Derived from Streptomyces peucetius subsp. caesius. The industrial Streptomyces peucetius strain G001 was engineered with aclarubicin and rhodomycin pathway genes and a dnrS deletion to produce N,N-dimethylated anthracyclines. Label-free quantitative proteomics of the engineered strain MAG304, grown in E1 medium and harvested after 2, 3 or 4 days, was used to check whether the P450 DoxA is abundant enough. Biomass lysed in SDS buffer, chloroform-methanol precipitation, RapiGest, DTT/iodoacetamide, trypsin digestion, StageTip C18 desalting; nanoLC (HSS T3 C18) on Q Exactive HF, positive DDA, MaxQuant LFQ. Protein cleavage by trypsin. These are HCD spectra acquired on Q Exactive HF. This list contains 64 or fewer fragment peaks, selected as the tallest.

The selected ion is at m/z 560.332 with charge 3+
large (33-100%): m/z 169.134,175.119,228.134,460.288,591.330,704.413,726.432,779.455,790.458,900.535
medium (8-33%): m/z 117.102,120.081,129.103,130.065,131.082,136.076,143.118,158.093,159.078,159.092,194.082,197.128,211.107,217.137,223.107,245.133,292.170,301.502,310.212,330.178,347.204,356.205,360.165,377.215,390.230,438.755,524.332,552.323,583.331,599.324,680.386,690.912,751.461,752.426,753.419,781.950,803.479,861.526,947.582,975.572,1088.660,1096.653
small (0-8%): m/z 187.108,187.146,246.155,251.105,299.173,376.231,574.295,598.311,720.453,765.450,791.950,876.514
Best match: VQAQRPVPVLMLTAR [0.99]
PTMs: none; Theoretical neutral mass: 1677.9712 Da; Explained intensity: 72%; Backbone bonds with an ion: 13 of 14; Source protein: Response regulator transcription factor (OGH68_24690, A0ABY6ILT4); Residues: 84-98; Species: Streptomyces peucetius; Observed mass: 1677.974 Da; Order not shown by the fragments: Q4-R5
Assignments:
175.119  y1
246.155  y2
347.204  y3
460.288  y4
591.330  y5
704.413  y6
803.479  y7
900.535  y8
1096.653  y10
690.912  y12++
726.432  y13++
790.458  y14++
228.134  b2
299.173  b3
583.331  b5
292.170  b5++
680.386  b6
779.455  b7
390.230  b7++
876.514  b8
438.755  b8++
975.572  b9
1088.660  b10
158.093  y1-NH3
330.178  y3-NH3
574.295  y5-NH3
781.950  y14-NH3++
211.107  b2-NH3
751.461  a7
947.582  a9
169.134  internal PV-CO
197.128  internal PV
217.137  internal LM-CO
245.133  internal LM
310.212  internal PVL
356.205  internal AQR